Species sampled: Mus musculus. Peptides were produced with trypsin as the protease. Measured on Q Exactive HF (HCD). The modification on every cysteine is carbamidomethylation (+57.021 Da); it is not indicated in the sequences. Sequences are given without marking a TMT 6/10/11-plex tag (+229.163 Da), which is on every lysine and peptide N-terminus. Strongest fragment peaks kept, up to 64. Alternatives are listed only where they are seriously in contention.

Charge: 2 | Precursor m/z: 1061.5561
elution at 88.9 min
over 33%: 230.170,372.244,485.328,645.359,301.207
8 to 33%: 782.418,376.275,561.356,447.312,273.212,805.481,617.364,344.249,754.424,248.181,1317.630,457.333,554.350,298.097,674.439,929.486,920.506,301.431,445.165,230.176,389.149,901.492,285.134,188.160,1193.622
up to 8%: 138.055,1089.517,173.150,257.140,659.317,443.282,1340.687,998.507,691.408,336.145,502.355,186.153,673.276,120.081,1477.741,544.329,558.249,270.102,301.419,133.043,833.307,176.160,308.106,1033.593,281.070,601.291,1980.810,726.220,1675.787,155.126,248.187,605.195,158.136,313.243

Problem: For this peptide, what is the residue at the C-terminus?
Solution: Lysine, written K.

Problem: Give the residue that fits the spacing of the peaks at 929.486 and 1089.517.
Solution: Spacing 160.031 -> cysteine (C) with carbamidomethylation, residue mass 160.031.

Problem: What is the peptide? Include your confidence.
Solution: AALCHFCIDMLNAK
Confidence: high

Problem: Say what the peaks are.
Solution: Imm-F 120.081 | Imm-C(cam) 133.043 | cleaved tag 230.170 | int(HF-CO) 257.140 | int(CH-CO) 270.102 | a1+ 273.212 | int(HF) 285.134 | int(CH) 298.097 | b1+ 301.207 | int(FC) 308.106 | a2+ 344.249 | b2+ 372.244 | y1+ 376.275 | int(CID) 389.149 | int(CHF) 445.165 | y2+ 447.312 | a3+ 457.333 | b3+ 485.328 | y3-NH3+ 544.329 | int(LCHF) 558.249 | y3+ 561.356 | int(CHFC) 605.195 | a4+ 617.364 | b4+ 645.359 | b9++ 659.317 | y4+ 674.439 | a5+ 754.424 | b5+ 782.418 | y5+ 805.481 | a6+ 901.492 | y6+ 920.506 | b6+ 929.486 | y7+ 1033.593 | b7+ 1089.517 | y8+ 1193.622 | b9+ 1317.630 | y9+ 1340.687 | y10+ 1477.741 | b12+ 1675.787

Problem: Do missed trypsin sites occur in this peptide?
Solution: No.